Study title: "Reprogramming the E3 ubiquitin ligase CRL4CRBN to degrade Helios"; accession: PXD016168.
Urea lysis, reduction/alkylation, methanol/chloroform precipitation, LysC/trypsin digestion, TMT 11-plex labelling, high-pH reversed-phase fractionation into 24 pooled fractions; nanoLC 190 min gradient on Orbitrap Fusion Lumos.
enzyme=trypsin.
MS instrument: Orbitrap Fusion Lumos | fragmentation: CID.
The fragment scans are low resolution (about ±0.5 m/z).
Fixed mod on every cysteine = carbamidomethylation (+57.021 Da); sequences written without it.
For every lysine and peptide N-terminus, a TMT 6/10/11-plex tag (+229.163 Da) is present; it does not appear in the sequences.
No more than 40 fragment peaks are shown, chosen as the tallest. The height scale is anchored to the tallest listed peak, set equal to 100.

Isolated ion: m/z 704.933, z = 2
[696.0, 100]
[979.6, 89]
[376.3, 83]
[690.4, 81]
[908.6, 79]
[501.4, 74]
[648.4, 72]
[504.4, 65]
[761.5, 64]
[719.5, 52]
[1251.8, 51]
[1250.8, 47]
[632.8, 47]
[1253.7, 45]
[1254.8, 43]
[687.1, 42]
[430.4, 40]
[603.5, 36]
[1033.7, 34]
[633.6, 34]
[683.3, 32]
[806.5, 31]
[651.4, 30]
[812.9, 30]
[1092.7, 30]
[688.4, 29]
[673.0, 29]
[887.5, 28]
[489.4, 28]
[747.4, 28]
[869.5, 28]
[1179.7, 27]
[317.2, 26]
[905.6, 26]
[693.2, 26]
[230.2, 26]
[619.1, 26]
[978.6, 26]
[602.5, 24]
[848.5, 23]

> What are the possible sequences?
SLAFASVQK
Reliability: firm

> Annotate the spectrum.
317.2 b1+, 376.3 y1+, 430.4 b2+, 501.4 b3+, 504.4 y2+, 603.5 y3+, 648.4 b4+, 690.4 y4+, 696.0 prec-H2O++, 719.5 b5+, 761.5 y5+, 806.5 b6+, 887.5 b7-H2O+, 905.6 b7+, 908.6 y6+, 979.6 y7+, 1033.7 b8+, 1092.7 y8+

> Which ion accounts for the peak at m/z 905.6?
The ion at m/z 905.6 is b7+, corresponding to the first 7 residues (SLAFASV), charge 1+.

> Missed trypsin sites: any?
No, none.

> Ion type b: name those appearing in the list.
b1, b2, b3, b4, b5, b6, b7 and b8.

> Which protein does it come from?
Small subunit processome component 20 homolog (UTP20, O75691), residues 2710 to 2718.